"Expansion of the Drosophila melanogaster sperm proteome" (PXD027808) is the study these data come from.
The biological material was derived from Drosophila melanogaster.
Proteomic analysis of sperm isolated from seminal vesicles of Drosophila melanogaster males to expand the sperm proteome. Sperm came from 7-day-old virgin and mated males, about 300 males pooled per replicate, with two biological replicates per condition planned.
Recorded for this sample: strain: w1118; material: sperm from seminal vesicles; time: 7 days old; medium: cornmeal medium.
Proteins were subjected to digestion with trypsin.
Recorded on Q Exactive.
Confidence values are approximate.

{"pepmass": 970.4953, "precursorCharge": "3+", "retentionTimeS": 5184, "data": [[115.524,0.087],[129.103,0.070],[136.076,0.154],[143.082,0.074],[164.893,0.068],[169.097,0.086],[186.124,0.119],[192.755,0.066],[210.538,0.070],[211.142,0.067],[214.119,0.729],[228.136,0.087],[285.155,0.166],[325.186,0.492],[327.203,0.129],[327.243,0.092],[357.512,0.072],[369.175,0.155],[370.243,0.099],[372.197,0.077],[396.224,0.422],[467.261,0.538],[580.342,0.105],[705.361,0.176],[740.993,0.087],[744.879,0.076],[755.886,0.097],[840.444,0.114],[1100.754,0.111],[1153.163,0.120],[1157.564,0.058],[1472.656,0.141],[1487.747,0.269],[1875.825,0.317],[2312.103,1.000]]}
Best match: AAAALSLPLNITAVMPLC[+57.0215]EHMPSGM[+15.9949]AVK
Probability: 0.60
Other possibilities: something unlisted (confidence 0.40)
Measured neutral mass: 2908.464 Da
Annotated peaks:
- y7+, 705.361
- y13+, 1472.656
- y21+, 2312.103
- b2+, 143.082
- b3+, 214.119
- b4+, 285.155
- y1-H2O+, 129.103
- b6-H2O+, 467.261
- b7-H2O+, 580.342
- a3+, 186.124
- internal LP, 211.142
- internal LN, 228.136
- internal PLN, 325.186
- internal AAAL, 327.203